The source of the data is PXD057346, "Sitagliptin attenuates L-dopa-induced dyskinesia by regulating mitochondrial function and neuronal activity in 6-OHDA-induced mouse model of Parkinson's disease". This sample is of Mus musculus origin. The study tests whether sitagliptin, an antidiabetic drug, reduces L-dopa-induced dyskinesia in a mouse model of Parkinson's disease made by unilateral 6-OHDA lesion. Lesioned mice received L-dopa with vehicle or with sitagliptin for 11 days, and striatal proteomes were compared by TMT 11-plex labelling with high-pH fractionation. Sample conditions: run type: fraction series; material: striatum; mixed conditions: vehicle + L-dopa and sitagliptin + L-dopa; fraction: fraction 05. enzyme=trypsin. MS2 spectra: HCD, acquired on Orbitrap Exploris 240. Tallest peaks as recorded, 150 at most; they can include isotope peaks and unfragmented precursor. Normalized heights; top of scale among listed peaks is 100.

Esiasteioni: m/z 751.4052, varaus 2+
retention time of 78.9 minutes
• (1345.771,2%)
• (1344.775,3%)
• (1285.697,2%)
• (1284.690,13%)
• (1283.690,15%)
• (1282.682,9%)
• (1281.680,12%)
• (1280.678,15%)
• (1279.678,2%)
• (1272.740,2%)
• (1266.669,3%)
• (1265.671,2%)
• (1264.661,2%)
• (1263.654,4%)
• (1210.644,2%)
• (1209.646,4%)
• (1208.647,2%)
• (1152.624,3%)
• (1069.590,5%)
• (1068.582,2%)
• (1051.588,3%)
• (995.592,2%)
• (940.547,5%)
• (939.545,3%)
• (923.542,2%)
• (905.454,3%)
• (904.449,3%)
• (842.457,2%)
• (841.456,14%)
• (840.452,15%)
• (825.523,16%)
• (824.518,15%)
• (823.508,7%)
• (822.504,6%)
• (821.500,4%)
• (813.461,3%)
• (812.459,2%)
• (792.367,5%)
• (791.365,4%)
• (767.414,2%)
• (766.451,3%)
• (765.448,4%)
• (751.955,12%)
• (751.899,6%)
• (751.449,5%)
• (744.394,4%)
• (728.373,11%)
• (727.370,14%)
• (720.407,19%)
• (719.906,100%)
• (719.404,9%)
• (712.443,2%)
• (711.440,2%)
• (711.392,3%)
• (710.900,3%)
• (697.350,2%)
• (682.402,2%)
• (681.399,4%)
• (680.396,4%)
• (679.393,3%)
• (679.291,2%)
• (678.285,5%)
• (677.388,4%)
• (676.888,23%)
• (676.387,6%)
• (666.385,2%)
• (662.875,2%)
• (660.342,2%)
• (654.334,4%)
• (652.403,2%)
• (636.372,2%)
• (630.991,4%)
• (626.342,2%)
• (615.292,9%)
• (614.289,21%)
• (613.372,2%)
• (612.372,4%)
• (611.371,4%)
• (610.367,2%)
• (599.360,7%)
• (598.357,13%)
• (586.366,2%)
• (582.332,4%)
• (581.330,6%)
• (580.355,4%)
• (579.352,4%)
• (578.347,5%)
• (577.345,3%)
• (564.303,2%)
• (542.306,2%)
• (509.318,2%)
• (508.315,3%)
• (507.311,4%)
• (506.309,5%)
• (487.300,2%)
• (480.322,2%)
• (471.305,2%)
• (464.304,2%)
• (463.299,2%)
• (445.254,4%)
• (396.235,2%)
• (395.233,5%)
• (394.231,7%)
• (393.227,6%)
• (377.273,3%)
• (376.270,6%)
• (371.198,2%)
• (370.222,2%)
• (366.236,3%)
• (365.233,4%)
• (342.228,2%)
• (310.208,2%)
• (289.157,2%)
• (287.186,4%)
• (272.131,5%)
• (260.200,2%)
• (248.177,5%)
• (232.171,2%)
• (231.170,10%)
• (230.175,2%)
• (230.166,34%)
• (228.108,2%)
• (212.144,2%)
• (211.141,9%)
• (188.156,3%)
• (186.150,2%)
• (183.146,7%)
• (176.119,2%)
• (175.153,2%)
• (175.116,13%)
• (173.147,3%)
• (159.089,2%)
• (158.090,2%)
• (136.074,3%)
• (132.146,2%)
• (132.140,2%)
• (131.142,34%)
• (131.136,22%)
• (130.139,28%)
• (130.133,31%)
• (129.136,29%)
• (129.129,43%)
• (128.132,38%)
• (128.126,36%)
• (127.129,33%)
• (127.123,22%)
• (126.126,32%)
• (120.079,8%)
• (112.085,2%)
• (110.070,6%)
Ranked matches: {"[+229.1629]-GM[+15.9949]EDLIPLVNR": "high, 90%"}
Elemental formula: C62[13C]4H113N16[15N]O20S
Calculated mass: 1500.8173 Da
Error: -14.3 ppm
Intensity explained: 52%
Cleavages seen: 8 of 10
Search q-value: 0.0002
From protein: Dynamin-1 (Dnm1, P39053)
Species: Mus musculus
Observed mass: 1500.796 Da
Order not fixed by the main ion series: P7-V9
Ions assigned:
y1	175.116
y2	289.157
y5	598.357
y6	711.440
y7	824.518
y8	939.545
y9	1068.582
b1	287.186
b4	678.285
b5	791.365
b6	904.449
y1-NH3	158.090
y2-NH3	272.131
y3-NH3	371.198
y5-NH3	581.330
b2-CH4SO	370.222
b4-CH4SO	614.289
b5-CH4SO	727.370
b6-CH4SO	840.452
precursor-CH4SO++	719.404
Imm-R-NH3	112.085
cleaved tag	230.166
reporter ion	126.126
reporter ion	127.123
reporter ion	127.129
reporter ion	128.126
reporter ion	128.132
reporter ion	129.129
reporter ion	129.136
reporter ion	130.133
reporter ion	130.139
reporter ion	131.136
reporter ion	131.142
reporter ion isotope	132.140
reporter ion isotope	132.146
y1 isotope	176.119
cleaved tag isotope	231.170
cleaved tag 2nd isotope	232.171
y5-NH3 isotope	582.332
y5 isotope	599.360
b4-CH4SO isotope	615.292
b4 isotope	679.291
b5-CH4SO isotope	728.373
b6-CH4SO isotope	841.456
b6-CH4SO 2nd isotope	842.457
b6 isotope	905.454